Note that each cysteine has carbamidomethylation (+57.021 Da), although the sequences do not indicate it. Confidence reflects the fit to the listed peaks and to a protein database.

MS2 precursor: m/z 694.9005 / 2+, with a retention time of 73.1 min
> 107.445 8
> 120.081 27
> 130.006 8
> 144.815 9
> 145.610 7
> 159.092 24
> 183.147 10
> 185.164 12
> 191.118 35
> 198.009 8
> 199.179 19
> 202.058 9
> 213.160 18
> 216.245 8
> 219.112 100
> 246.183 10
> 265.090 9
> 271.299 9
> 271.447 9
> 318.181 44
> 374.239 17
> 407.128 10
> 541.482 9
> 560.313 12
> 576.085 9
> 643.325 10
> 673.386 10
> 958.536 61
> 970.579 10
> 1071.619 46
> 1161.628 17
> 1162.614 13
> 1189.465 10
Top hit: FAVLGLDLWQVK
Estimated confidence: almost certain, 99%
Next best: none
Elemental formula: C68H105N15O16 | Calculated mass: 1387.7864 Da | Precursor error: +0.1 ppm | Bond coverage: 6 of 11 | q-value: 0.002 | Protein's organism: Mus musculus | Termini: one end was not made by the enzyme | Stretches of unproven order: F1-A2, G5-L8, V11-K12
Assigned peaks: b2 (219.112); y8 (958.536); y9 (1071.619); b3 (318.181); a2 (191.118); imm F (120.081); imm W (159.092); int VL (213.160); y3 (374.239); int VL-CO (185.164); y4 (560.313); y2 (246.183)

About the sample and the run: This sample is of Mus musculus origin. Experimental condition: material: visceral (epididymal) adipose tissue explant secretome; treatment: exercise training; health: obese; medium: EX-CELL 325 PF CHO serum-free medium. Enzyme used for proteolysis: trypsin.